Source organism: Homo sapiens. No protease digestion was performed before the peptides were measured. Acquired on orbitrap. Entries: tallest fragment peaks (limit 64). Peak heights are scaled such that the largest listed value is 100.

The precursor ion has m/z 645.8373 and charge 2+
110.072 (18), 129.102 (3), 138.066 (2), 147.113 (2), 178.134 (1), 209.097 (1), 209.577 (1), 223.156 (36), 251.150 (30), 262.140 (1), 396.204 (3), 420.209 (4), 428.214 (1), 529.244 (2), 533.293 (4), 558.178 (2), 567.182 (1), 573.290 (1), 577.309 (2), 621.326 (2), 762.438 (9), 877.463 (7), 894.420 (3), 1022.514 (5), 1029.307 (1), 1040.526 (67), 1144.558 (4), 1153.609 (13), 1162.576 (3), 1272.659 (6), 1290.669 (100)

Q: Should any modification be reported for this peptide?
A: Nope.

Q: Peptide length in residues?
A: 11 residues in total.

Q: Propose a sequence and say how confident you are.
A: HIYDTKLGTDK (firm, 99%)

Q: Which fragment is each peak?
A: imm. H at 110.072, y1-H2O at 129.102, y1 at 147.113, a2 at 223.156, b2 at 251.150, y2 at 262.140, b3-H2O at 396.204, y4 at 420.209, b4 at 529.244, y5 at 533.293, y10++ at 577.309, y7 at 762.438, y8 at 877.463, y9-H2O at 1022.514, y9 at 1040.526, b10 at 1144.558, y10 at 1153.609, p at 1290.669

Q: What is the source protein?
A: Calponin-2 (CNN2, Q99439), residues 229 to 239.

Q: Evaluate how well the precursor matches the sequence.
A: That is an error of -1.2 ppm, since the calculated m/z is 645.8381.

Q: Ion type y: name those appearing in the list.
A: y1, y2, y4, y5, y7, y8, y9 and y10.